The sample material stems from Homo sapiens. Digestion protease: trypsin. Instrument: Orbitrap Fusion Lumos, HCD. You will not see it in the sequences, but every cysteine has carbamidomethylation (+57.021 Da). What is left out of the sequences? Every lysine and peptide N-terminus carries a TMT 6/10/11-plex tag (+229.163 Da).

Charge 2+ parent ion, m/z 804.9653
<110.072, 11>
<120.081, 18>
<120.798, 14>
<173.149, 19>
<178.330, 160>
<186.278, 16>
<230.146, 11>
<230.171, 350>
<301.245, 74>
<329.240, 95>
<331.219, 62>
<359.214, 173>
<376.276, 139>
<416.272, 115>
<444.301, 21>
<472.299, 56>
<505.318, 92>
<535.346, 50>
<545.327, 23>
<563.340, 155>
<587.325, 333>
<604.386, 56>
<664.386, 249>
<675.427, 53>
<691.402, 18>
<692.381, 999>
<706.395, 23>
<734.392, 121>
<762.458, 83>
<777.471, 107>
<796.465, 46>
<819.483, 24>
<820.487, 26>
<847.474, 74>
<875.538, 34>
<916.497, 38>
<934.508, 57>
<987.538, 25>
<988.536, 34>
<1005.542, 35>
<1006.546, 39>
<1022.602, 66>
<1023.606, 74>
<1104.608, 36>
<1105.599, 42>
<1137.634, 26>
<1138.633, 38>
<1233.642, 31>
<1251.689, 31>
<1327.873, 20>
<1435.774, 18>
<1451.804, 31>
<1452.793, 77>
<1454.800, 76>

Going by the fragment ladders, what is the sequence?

Neutral mass 1607.916 Da (precursor m/z 804.9653, 2+).

y ladder as read from the C-terminus, with water plus a proton (19.018) as the base:
y1 376.276: +357.258 = K(+229.16)
y2 505.318: +129.042 = E
y3 604.386: +99.068 = V
y4 675.427: +71.041 = A
y5 762.458: +87.031 = S
y6 875.538: +113.080 = L/I
y7 1022.602: +147.064 = F
y8 1137.634: +115.032 = D
The gap from the last y ion to the whole peptide (MH+) is 471.29, which corresponds to a mass that would fit E + L/I, after taking off the terminal +229.16

b ions: N-terminus first, starting mass one proton (1.007):
b1 359.214: +358.207 = E with the terminal +229.16
b2 472.299: +113.085 = L/I
b3 587.325: +115.026 = D
b4 734.392: +147.067 = F
b5 847.474: +113.082 = L/I
b6 934.508: +87.034 = S
b7 1005.542: +71.034 = A
b8 1104.608: +99.066 = V
b9 1233.642: +129.034 = E
Gap from the last b ion to MH+ - H2O: 357.27 = K(+229.16)

We match the spectrum to ELDFISAVEK, calculated mass 1607.918 Da. The steps do not tell L from I, so the letters chosen there are not shown by the ladders.

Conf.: firm
Fragment ions:
230.17,tag ion
587.33,b3
359.21,b1
376.28,y1
734.39,b4
505.32,y2
762.46,y5
847.47,b5
1023.61,y7 isotope
1022.60,y7
331.22,a1
934.51,b6
604.39,y3
472.30,b2
675.43,y4
796.47,precursor-NH3²⁺
1006.55,b7 isotope
916.50,b6-H2O
1104.61,b8
1005.54,b7
875.54,y6
1233.64,b9
1137.63,y8
987.54,b7-H2O
819.48,a5
706.40,a4
444.30,a2
120.08,immonium F